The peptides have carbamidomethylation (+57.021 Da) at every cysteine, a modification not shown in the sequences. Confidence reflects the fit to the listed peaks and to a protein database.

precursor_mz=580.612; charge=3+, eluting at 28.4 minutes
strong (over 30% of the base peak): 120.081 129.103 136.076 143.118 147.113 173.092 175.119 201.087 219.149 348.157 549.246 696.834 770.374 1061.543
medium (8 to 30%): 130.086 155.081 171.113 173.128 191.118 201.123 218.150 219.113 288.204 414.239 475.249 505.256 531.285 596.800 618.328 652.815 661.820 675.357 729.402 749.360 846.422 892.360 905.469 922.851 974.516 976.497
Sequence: AEFAEMSKEELEQAK (high)
Formula: C74H118N18O28S
Monoisotopic mass: 1738.8084 Da
Intensity explained: 60%
Backbone bonds with an ion: 9 of 14
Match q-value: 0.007
Neutral mass: 1738.814 Da
Ions assigned:
147.113 → y1
218.150 → y2
475.249 → y4
846.422 → y7
974.516 → y8
1061.543 → y9
531.285 → y9 2+
596.800 → y10 2+
696.834 → y12 2+
770.374 → y13 2+
201.087 → b2
348.157 → b3
129.103 → y1-H2O
130.086 → y1-NH3
201.123 → y2-NH3
652.815 → y11-NH3 2+
173.092 → a2
191.118 → int(FA-CO)
219.113 → int(FA)
120.081 → imm. F

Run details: Species listed for the study: Anaerostipes caccae and Pseudoramibacter alactolyticus. Sample conditions: material: cells; time: mid-exponential phase. Proteolysis was carried out with trypsin. Which instrument and fragmentation? Q Exactive and HCD.